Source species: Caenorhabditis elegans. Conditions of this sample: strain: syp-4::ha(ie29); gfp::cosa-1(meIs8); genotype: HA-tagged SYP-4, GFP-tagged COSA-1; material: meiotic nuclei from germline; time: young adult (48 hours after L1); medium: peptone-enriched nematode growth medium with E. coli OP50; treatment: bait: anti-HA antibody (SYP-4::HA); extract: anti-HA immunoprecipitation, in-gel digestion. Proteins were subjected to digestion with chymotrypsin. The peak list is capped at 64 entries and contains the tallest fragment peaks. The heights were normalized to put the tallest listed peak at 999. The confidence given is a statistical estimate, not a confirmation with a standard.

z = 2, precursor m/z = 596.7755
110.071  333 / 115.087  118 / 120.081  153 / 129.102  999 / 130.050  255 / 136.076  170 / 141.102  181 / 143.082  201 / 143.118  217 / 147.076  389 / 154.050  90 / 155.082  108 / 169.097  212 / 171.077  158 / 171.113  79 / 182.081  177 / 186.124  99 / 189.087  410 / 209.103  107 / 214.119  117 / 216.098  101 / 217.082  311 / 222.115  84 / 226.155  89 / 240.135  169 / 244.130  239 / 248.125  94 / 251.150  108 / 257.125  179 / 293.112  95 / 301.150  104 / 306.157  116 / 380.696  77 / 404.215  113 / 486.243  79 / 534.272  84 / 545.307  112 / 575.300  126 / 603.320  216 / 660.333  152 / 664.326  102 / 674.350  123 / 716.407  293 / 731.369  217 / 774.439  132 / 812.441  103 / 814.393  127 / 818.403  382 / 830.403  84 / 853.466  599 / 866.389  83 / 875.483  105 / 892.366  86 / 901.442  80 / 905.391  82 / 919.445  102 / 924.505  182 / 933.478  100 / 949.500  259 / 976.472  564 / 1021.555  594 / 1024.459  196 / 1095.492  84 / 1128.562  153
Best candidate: SEGTSADREIQ
Estimated confidence: 99%
PTMs: none
Calculated mass: 1191.5368 Da
Precursor error: -0.3 ppm
Explained intensity: 25%
Backbone bonds with an ion: 7 of 10
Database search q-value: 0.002
Species: Caenorhabditis elegans
Neutral mass: 1191.536 Da
Peptide ends: one end was not made by the enzyme
Residues the ladder does not order: S1-E2, R8-I10
Annotated peaks:
ion	m/z
y1-NH3	130.050
y1	147.076
a2	189.087
b2	217.082
y4	545.307
y5	660.333
y6	731.369
y7	818.403
y8-H2O	901.442
y8	919.445
y9	976.472